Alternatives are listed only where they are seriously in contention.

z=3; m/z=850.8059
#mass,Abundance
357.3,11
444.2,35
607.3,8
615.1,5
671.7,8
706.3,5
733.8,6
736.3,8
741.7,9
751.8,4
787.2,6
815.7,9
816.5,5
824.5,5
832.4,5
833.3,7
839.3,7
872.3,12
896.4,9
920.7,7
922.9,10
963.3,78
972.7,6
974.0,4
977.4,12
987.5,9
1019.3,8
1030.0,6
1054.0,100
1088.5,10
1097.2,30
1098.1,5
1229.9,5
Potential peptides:
1. IPAGLAPEQAAPLLC[Carbamidomethyl]AGLTVYSPLK (90%)
Precursor error: +1.2 ppm | Bond coverage: 10 of 24 | Measured neutral mass: 2549.396 Da | Residues the ladder does not order: I1-A11, P12-L14, P23-K25
Fragment annotation: 357.3 -> y3, 444.2 -> y4, 607.3 -> y5, 671.7 -> b14^2, 706.3 -> y6, 751.8 -> b15^2, 815.7 -> b17^2, 872.3 -> b18^2, 922.9 -> b19^2, 963.3 -> b20-18^2, 972.7 -> b20^2, 977.4 -> y9, 1019.3 -> b11, 1054.0 -> b21^2, 1088.5 -> b22-18^2 or a12

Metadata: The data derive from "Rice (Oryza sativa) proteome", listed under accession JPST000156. Species of origin: Oryza sativa. Experimental condition: material: undifferentiated cultured cells; extract: tryptic digest. Proteolysis was carried out with trypsin. MS instrument: LTQ Orbitrap. Low-resolution MS/MS; allow 0.5 m/z on fragment masses.